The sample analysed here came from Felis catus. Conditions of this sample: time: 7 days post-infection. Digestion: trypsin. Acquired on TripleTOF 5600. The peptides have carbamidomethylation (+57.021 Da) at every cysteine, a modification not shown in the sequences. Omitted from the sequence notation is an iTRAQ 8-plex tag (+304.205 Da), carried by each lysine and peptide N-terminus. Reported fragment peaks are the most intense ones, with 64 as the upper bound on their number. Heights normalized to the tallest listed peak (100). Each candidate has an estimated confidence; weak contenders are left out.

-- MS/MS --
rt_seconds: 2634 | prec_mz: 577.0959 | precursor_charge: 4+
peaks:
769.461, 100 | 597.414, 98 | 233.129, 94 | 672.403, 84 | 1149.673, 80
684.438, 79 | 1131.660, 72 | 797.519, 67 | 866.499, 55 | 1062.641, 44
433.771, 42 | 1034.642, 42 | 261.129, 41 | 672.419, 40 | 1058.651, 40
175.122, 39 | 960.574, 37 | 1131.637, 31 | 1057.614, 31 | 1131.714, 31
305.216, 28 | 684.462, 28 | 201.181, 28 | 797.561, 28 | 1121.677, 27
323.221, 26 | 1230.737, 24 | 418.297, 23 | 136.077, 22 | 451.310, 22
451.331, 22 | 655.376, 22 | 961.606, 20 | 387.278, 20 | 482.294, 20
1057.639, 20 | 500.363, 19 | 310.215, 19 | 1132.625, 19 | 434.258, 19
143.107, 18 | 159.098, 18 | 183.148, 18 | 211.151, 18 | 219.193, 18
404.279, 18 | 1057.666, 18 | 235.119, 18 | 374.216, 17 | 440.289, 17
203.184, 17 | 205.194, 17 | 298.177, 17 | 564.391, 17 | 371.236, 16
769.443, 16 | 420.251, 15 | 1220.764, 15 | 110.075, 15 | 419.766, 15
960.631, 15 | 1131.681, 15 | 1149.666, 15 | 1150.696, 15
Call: RPNPPPVSVPYLSPLVLR - 0.99
Elemental formula: C101[13C]7H177N28[15N]O26
Theoretical neutral mass: 2304.3625 Da
Intensity explained: 49%
Protein match: DENN domain containing 4C (DENND4C, A0ABI7YLQ2)
Species: Felis catus
Order not fixed by the main ion series: R1-N3, V16-L17
What each peak is: {"136.077": "immonium Y", "175.122": "y1", "298.177": "int. LSP", "387.278": "y3", "482.294": "b6^2", "500.363": "y4", "597.414": "y5", "655.376": "b3-17", "672.403": "b3", "684.438": "y6", "769.461": "b4", "797.519": "y7", "866.499": "b5", "960.574": "y8", "1034.642": "a7", "1057.614": "b17-17^2", "1057.639": "y9", "1062.641": "b7", "1121.677": "a8", "1131.660": "b8-18", "1132.625": "b8-17", "1149.666": "b8", "1230.737": "b9-18"}